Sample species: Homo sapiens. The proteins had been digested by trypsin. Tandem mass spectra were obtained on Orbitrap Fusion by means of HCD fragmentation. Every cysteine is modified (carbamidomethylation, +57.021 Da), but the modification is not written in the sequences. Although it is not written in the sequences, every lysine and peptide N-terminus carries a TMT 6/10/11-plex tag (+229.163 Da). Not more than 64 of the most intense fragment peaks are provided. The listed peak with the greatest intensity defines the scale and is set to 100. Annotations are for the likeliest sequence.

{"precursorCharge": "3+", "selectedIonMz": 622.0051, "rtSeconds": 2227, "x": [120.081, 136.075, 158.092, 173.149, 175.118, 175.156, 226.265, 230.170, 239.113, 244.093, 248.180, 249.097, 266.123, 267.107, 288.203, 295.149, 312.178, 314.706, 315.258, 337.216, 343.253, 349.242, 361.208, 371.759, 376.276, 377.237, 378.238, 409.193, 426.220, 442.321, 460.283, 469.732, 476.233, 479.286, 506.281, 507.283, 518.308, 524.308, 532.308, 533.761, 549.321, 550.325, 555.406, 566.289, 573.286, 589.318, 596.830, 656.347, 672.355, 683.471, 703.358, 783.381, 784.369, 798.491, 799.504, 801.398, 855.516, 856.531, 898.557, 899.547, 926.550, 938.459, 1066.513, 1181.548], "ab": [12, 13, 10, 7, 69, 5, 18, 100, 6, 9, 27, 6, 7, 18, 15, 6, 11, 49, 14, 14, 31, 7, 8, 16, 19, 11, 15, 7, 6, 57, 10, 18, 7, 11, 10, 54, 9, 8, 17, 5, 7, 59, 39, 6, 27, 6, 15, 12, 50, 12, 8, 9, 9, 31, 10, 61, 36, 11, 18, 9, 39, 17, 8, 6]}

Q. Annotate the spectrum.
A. y1+ +R at 175.118, y2+ +H at 312.178, y3+ +N at 426.220, y4+ +F at 573.286, y5+ +V at 672.355, y6+ +E at 801.398, y7+ +H at 938.459, y7++ at 469.732, y9+ +GA at 1066.513, y9++ at 533.761, y10+ +N[Deamidated] at 1181.548, b1+ +I at 343.253, b2+ +V at 442.321, b3+ +L at 555.406, b4+ +Q at 683.471, b5+ +N[Deamidated] at 798.491, b6+ +G at 855.516, b7+ +A at 926.550, b8++ +H at 532.308, b9++ +E at 596.830, y1-NH3+ at 158.092, y2-NH3+ at 295.149, y3-NH3+ at 409.193, y6-H2O+ at 783.381, y6-NH3+ at 784.369, a1+ at 315.258, a7+ at 898.557, internal-HE-CO at 239.113, internal-QN[Deamidated] at 244.093, internal-HE-H2O at 249.097, internal-GAH at 266.123, internal-HE at 267.107, immonium F at 120.081, cleaved tag at 230.170

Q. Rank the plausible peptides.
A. IVLQN[Deamidated]GAHEVFNHR
Estimated probability: 0.99